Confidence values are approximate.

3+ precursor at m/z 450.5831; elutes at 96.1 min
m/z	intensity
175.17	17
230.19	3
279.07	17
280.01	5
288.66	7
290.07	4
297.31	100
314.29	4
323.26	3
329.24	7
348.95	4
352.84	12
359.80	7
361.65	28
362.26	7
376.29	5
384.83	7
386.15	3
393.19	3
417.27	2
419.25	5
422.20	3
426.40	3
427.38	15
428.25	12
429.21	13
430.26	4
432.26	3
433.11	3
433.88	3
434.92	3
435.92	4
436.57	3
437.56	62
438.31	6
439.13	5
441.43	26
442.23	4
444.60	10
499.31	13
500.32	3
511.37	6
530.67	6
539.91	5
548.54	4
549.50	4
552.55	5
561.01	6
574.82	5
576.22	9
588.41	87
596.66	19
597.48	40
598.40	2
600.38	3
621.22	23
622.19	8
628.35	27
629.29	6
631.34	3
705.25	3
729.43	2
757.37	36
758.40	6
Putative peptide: (tmt)-VVAEEFRDR
Reliability: confident
Chemical formula: C56[13C]4H97N16[15N]O18
Theoretical neutral mass: 1348.7302 Da
Bond coverage: 6 of 8
Source protein: Apolipoprotein A-I (Apoa1, P04639)
Position in protein: 162-170
Species: Rattus norvegicus
Neutral mass: 1348.727 Da
Explained peaks: 297.31 = y4^2+, 588.41 = b8^2+, 757.37 = b5, 361.65 = y5^2+, 628.35 = b4, 175.17 = y1, 429.21 = y3-NH3, 499.31 = b3, 352.84 = y5-H2O^2+, 444.60 = parent-H2O^3+, 576.22 = y4-NH3, 329.24 = b1, 511.37 = y8^2+, 758.40 = b5 isotope, 629.29 = b4 isotope, 430.26 = y3-NH3 isotope, 290.07 = y2, 500.32 = b3 isotope

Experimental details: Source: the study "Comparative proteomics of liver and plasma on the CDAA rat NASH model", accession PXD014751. Origin (species): Rattus norvegicus. Sample conditions: strain: Han Wistar (RjHan:WI); time: 12 weeks on diet; diet: CDAA and CSAA animals mixed in one TMT plex. The protease here was trypsin. Instrument: Orbitrap Fusion Lumos (fragmentation by CID). Fragments were measured at unit resolution, so match them within 0.5 m/z.